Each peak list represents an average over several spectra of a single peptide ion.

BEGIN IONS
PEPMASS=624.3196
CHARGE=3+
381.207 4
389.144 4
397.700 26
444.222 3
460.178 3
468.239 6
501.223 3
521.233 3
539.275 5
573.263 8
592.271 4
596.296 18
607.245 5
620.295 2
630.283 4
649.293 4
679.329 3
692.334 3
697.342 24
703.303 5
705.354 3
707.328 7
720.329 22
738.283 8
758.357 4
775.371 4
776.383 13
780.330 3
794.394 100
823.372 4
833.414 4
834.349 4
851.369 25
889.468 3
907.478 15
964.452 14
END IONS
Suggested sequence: LAMQEFMILPTGASSFK - 99%
Modified residues: none; Share of listed intensity explained: 86%; Bonds covered: 11 of 16; Protein match: Enolase 1 (ENO1, P26301); Species: Zea mays
Identified fragments:
- y3, 381.207
- int. MQE, 389.144
- y8++, 397.700
- b4, 444.222
- int. AMQE, 460.178
- y4, 468.239
- int. PTGASS, 501.223
- int. EFMI, 521.233
- y5, 539.275
- b5, 573.263
- y6, 596.296
- y7-H2O, 679.329
- a6, 692.334
- y7, 697.342
- b6-NH3, 703.303
- y13-H2O++, 705.354
- b6, 720.329
- y8-H2O, 776.383
- y8, 794.394
- a7, 823.372
- b7-NH3, 834.349
- b7, 851.369
- y9-H2O, 889.468
- y9, 907.478
- b8, 964.452

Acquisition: The origin of the sample is Zea mays. Acquired with CID fragmentation.